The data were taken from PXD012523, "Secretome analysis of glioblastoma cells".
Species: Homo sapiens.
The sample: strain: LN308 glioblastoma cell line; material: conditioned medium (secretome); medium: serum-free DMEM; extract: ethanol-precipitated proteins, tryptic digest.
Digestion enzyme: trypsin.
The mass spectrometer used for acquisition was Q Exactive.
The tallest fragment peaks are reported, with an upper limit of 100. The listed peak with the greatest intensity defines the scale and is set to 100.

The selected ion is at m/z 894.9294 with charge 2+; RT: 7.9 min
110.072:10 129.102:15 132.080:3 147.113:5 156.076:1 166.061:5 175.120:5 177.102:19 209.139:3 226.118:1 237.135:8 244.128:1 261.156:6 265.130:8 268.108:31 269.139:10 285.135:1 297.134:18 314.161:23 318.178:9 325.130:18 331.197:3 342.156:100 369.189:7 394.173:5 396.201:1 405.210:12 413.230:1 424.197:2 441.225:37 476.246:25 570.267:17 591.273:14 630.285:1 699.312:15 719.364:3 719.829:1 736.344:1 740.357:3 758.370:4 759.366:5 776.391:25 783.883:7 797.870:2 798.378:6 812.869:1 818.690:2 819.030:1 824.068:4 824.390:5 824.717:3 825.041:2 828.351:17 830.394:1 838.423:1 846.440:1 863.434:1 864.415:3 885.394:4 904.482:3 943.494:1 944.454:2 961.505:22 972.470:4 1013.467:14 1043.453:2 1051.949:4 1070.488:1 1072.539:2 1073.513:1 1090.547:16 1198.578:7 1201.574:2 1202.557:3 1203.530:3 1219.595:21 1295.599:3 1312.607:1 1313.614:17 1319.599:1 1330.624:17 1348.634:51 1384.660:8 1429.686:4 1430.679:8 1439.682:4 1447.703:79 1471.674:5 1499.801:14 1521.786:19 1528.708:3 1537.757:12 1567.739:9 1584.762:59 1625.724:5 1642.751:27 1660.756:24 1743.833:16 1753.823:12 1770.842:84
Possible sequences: {"FH[+57.0215]VEEEGKGKDASGNK": "50%", "[+57.0215]-FHVEEEGKGKDASGNK": "35%", "something unlisted": "15%"}
Positional isomers that this scan does not fully resolve.
From protein: Phosphoglycerate kinase 1 (PGK1, P00558)
Fragment ions (first sequence): 110.072 immonium H, 129.102 y1-18, 147.113 y1, 244.128 y2-17, 261.156 y2, 314.161 a2, 318.178 y3, 342.156 b2, 405.210 y4, 413.230 a3, 441.225 b3, 476.246 y5, 570.267 b4, 591.273 y6, 699.312 b5, 719.364 y7, 736.344 b13^2, 758.370 y8-18, 759.366 y8-17, 776.391 y8, 812.869 b15-18^2, 828.351 b6, 904.482 y9, 943.494 y10-18, 961.505 y10, 1013.467 b8, 1070.488 b9, 1072.539 y11-18, 1073.513 y11-17, 1090.547 y11, 1198.578 b10, 1201.574 y12-18, 1202.557 y12-17, 1219.595 y12, 1295.599 b11-18, 1313.614 b11, 1330.624 y13-18, 1348.634 y13, 1384.660 b12, 1429.686 y14-18, 1430.679 y14-17, 1447.703 y14, 1471.674 b13, 1528.708 b14, 1625.724 b15-17, 1642.751 b15